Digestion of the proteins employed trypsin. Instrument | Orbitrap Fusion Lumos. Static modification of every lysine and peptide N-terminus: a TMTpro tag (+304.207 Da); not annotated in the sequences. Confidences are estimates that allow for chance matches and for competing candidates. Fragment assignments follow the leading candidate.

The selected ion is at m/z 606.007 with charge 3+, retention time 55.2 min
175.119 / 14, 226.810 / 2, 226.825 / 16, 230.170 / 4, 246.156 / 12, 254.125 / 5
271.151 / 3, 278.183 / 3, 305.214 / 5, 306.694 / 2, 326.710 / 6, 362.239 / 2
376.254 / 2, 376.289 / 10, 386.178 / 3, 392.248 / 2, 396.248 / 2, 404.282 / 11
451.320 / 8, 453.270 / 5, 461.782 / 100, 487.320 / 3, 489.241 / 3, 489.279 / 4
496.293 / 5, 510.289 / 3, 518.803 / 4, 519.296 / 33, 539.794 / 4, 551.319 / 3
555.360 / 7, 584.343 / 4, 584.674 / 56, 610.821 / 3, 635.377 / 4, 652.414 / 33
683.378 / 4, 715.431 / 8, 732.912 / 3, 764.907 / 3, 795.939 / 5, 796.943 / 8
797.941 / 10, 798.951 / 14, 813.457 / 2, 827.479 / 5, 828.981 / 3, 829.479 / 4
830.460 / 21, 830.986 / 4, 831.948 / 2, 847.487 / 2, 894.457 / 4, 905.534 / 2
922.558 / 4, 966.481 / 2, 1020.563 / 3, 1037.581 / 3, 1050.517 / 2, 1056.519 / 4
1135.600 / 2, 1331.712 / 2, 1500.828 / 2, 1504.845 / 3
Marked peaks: 175.119: y1 +R | 555.360: y5 | 278.183: y5²⁺ | 652.414: y6 +P | 326.710: y6²⁺ | 922.558: y8 +NR | 461.782: y8²⁺ | 1037.581: y9 +N[+0.9840] | 519.296: y9²⁺ | 404.282: b1 +V | 551.319: b2 +M[+15.9949] | 894.457: b5 +IDN[+0.9840] | 764.907: b11²⁺ | 396.248: y7-NH3²⁺ | 905.534: y8-NH3 | 453.270: y8-NH3²⁺ | 1020.563: y9-NH3 | 487.320: b2-CH4SO | 715.431: b4-CH4SO | 830.460: b5-CH4SO | 376.289: a1 | 584.674: p-CH4SO³⁺ | 271.151: int NR | 386.178: int N[+0.9840]NR | 305.214: cleaved tag
Top candidate: VM[+15.9949]IDN[+0.9840]NRPPAVLR
P(correct): 0.99
Lower-ranked matches: n/a
Modified residues: oxidation on M2 and deamidation on N5 | Formula: C72[13C]7H135N21[15N]2O23S | Matched intensity: 67% | Order not shown by the fragments: I3-D4, N6-R7, P9-V11